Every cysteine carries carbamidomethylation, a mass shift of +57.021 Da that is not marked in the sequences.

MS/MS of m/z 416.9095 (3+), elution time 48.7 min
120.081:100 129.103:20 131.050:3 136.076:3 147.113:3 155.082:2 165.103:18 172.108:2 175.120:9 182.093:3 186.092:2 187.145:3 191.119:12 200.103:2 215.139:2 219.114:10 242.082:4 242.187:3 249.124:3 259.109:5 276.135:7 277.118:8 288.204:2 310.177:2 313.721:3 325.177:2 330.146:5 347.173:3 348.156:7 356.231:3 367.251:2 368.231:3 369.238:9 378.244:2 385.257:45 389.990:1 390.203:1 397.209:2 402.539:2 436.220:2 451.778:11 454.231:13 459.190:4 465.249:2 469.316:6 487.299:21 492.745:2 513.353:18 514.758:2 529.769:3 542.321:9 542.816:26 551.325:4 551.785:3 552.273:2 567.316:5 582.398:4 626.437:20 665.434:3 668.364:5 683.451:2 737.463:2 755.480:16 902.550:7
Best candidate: FQAFELKPLR 99%
Formula: C60H93N15O14
Share of listed intensity explained: 74%
Cleavages seen: 9 of 9
Protein's organism: Homo sapiens
Residues whose order the peaks leave open: none
Fragment ions:
  175.120 y1
  288.204 y2
  385.257 y3
  513.353 y4
  626.437 y5
  313.721 y5^2
  755.480 y6
  378.244 y6^2
  902.550 y7
  451.778 y7^2
  487.299 y8^2
  551.325 y9^2
  276.135 b2
  347.173 b3
  368.231 y3-NH3
  737.463 y6-H2O
  369.238 y6-H2O^2
  542.321 y9-H2O^2
  542.816 y9-NH3^2
  259.109 b2-NH3
  330.146 b3-NH3
  172.108 int QA-CO
  191.119 int AF-CO
  200.103 int QA
  219.114 int AF
  242.187 int LK
  249.124 int FE-CO
  277.118 int FE
  348.156 int AFE
  390.203 int FEL
  120.081 Imm-F

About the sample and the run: Species: Homo sapiens. Precursors were fragmented using HCD.